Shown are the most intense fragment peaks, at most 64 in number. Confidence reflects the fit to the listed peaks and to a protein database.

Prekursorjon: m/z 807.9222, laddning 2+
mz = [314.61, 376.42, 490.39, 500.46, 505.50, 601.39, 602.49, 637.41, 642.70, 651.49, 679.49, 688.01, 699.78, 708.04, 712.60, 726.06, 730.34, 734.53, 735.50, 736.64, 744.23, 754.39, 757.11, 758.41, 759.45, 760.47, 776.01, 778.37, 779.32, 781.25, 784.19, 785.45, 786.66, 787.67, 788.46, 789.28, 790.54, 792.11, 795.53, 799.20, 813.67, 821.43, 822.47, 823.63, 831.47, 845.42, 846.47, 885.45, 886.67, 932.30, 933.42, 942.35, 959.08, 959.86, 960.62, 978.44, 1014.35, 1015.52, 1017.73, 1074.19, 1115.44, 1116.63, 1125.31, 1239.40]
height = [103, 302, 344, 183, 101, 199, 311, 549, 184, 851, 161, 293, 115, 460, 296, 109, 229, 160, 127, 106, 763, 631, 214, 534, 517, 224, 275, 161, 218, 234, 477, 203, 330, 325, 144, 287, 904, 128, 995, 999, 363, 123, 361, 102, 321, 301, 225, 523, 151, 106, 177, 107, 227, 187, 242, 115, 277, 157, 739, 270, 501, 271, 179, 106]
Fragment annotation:
376.42  y1 +K(tmt)
490.39  y2 +N
637.41  y3 +M(ox)
885.45  y5 +TF
1014.35  y6 +E
1115.44  y7 +T
651.49  y8²⁺ +W
708.04  y9²⁺ +L
500.46  b4
601.39  b5 +T
730.34  b6 +E
831.47  b7 +T
978.44  b8 +F
960.62  b8-H2O
799.20  prec-H2O²⁺
1015.52  y6 13C
1116.63  y7 13C
Possible identities: {"SLLWTETFM(ox)NK(tmt)": "confident"}
Modifications: oxidation on M9 and a TMT 6/10/11-plex tag on K11; Elemental formula: C71[13C]4H116N15[15N]O21S; Calculated mass: 1613.8326 Da; Precursor mass error: -1.7 ppm; Taxon: Mus musculus; Observed mass: 1613.830 Da

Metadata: Source organism: Mus musculus. Sample details: strain: C2C12; material: myoblast cells; treatment: APEX-galectin-1 proximity labeling; extract: streptavidin enrichment of biotinylated proteins. Digestion was done with trypsin. Spectra were acquired by CID fragmentation; the instrument was Orbitrap Fusion. Fragment tolerance: 0.5 m/z.